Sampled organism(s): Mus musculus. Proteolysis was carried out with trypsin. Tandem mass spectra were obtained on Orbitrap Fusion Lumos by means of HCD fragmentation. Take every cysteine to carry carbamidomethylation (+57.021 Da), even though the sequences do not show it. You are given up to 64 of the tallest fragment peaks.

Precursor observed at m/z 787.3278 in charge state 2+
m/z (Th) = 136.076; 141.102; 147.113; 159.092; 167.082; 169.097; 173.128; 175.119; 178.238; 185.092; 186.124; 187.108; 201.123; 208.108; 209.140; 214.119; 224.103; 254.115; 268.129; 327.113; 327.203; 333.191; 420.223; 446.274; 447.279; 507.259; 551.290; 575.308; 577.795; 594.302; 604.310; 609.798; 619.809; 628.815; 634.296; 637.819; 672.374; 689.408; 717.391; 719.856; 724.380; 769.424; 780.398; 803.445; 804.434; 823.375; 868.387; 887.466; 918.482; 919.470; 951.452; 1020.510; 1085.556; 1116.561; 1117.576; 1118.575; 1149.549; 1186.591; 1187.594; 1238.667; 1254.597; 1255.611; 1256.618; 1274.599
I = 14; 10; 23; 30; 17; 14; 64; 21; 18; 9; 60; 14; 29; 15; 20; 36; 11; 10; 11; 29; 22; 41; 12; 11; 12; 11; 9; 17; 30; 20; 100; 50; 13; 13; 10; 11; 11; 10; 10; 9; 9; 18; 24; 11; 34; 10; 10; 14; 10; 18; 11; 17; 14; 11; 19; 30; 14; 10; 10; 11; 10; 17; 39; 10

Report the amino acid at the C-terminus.
Lysine, i.e. K.

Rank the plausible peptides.
* CPS[+79.9663]PTM[+15.9949]SLPSSWK - 99%

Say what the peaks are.
- y1, 147.113
- Imm-W, 159.092
- b3-H3PO4, 327.113
- y2, 333.191
- y3, 420.223
- y4, 507.259
- y5, 604.310
- y11-H3PO4²⁺, 609.798
- y6, 717.391
- y7, 804.434
- y8, 951.452
- y10-CH4SO, 1085.556
- y10, 1149.549